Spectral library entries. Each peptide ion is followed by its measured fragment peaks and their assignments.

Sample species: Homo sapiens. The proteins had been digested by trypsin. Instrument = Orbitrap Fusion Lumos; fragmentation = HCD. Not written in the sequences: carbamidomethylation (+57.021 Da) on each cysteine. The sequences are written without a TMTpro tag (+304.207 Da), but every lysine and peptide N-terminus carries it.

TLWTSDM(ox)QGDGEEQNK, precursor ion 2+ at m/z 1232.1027
[178.411,100]
[178.404,50]
[1200.603,40]
[1008.530,39] "b6"
[406.263,19] "b1"
[519.347,19] "b2"
[705.426,15] "b3"
[451.320,13] "y1"
[1392.676,13] "y10-64 13C"
[1391.673,12] "y10-64"
[806.474,10] "b4"
[565.364,10] "y2"
[693.422,9] "y3"
[1180.576,9] "y8"
[230.170,9]
[1200.102,8] "prec-64^2"
[1191.594,8]
[305.214,7] "whole tag"
[1456.675,7] "b10 13C"
[822.466,7] "y4"
[677.431,7] "a3"
[1821.774,6]
[1455.673,6] "b10"
[1695.778,5]
[178.416,5]
[388.288,5]
[178.400,5]
[501.337,4] "b2-18"
[1219.630,4] "b8-64"
[929.454,4]
[491.350,4] "a2"
[1223.598,4] "prec-17^2"
[1593.724,3] "y12-64"
[1091.572,3] "b7-64"
[1899.835,3]
[1677.751,3]
[1374.661,3]
[951.508,3] "y5"
[1658.739,3]
[1283.625,3] "b8"
Match confidence: near certain

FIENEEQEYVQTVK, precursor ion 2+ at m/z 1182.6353
[178.408,100]
[451.320,36] "y1"
[452.283,22] "b1"
[651.436,16] "y3"
[1324.644,16] "b8 13C"
[779.495,16] "y4"
[1323.642,15] "b8"
[1586.774,14]
[550.388,13] "y2"
[1487.706,12] "b9 13C"
[1066.537,12] "b6"
[565.367,11] "b2"
[694.410,11] "b3"
[937.496,10] "b5"
[305.214,9] "whole tag"
[1486.704,9] "b9"
[230.170,9]
[878.563,9] "y5"
[1194.595,9] "b7"
[808.452,8] "b4"
[1174.128,8] "prec-17^2"
[1585.773,7] "b10"
[1041.630,6] "y6"
[424.288,6] "a1"
[1714.831,5] "b11 13C"
[762.471,5] "y4-17"
[1171.673,4]
[1821.616,4]
[1671.852,4]
[1299.731,4] "y8 13C"
[233.180,4]
[1298.726,4] "y8"
[1797.876,3]
[1815.881,3]
[1713.830,3] "b11"
[1896.945,3]
[1800.893,3]
[1170.668,3] "y7"
[1913.985,3]
[1306.627,3]
Match confidence: near certain

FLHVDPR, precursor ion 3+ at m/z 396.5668
[272.172,100] "y2"
[110.071,49] "immonium H"
[178.409,43]
[452.283,38] "b1"
[565.367,30] "b2"
[175.119,28] "y1"
[424.288,10] "a1"
[255.145,10] "y2-17"
[352.161,7] "int. HVD"
[305.214,6] "whole tag"
[537.372,6] "a2"
[334.151,5]
[178.403,4]
[251.150,3] "int. LH"
[254.161,3] "y2-18"
[158.092,3] "y1-17"
[120.081,3] "immonium F"
[351.717,3] "b3^2"
[237.134,3] "int. HV"
[140.082,3]
[209.140,3] "int. HV-28"
[115.087,1]
[458.764,1] "b5^2"
[465.246,1] "int. LHVD"
[337.719,1]
[451.280,1]
[178.400,1]
[116.071,1]
[213.123,1]
[212.139,1]
[623.327,1] "y5"
[195.113,1]
[223.155,1] "int. LH-28"
[702.426,1] "b3"
[166.061,1]
Match confidence: very likely

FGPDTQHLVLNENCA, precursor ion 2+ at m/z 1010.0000
[544.279,100] "b7^2"
[950.491,75] "b6"
[600.821,71] "b8^2"
[650.355,44] "b9^2"
[178.410,38]
[1087.550,31] "b7"
[110.071,25] "immonium H"
[721.385,22] "b4"
[1200.634,21] "b8"
[530.281,19]
[1299.704,18] "b9"
[452.283,15] "b1"
[706.897,14] "b10^2"
[586.823,13]
[178.404,13]
[763.918,10] "b11^2"
[822.433,9] "b5"
[828.440,9] "b12^2"
[1059.555,9] "a7"
[250.085,8] "y2"
[509.305,8] "b2"
[636.358,7]
[1172.639,6] "a8"
[922.496,6] "a6"
[1412.787,6] "b10"
[244.092,6] "int. NE"
[364.128,5] "y3"
[885.461,5] "b13^2"
[932.479,5] "b6-18"
[1001.488,5] "prec-17^2"
[275.081,5] "int. NC"
[424.288,5] "a1"
[411.719,5]
[522.283,4]
[402.715,4]
[1069.514,4] "y9"
[839.459,4]
[305.214,4] "whole tag"
[251.150,4] "int. HL"
[590.188,4] "y5-17"
Match confidence: near certain

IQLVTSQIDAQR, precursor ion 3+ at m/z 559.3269
[546.358,100] "b2"
[659.442,100] "b3"
[918.464,78] "y8"
[817.416,39] "y7"
[418.299,37] "b1"
[374.215,36] "y3"
[602.326,35] "y5"
[489.242,31] "y4"
[758.510,21] "b4"
[178.409,21]
[730.385,20] "y6"
[273.682,15]
[175.119,12] "y1"
[430.283,10]
[631.447,10] "a3"
[713.358,10] "y6-17"
[1017.533,9] "y9"
[435.326,7]
[195.655,7]
[216.098,7] "int. SQ"
[330.225,6]
[201.123,6] "int. VT"
[901.440,5] "y8-17"
[390.304,5] "a1"
[356.691,5] "y6-18^2"
[658.439,5]
[286.151,5] "y2-17"
[900.454,4] "y8-18"
[545.356,4]
[882.443,4]
[859.558,4] "b5"
[472.215,4] "y4-17"
[874.438,4]
[379.759,3]
[161.092,3] "int. TS-28"
[305.215,3] "whole tag"
[189.087,3] "int. TS"
[171.076,3] "int. TS-18"
[303.178,3] "y2"
[518.363,3] "a2"
Match confidence: near certain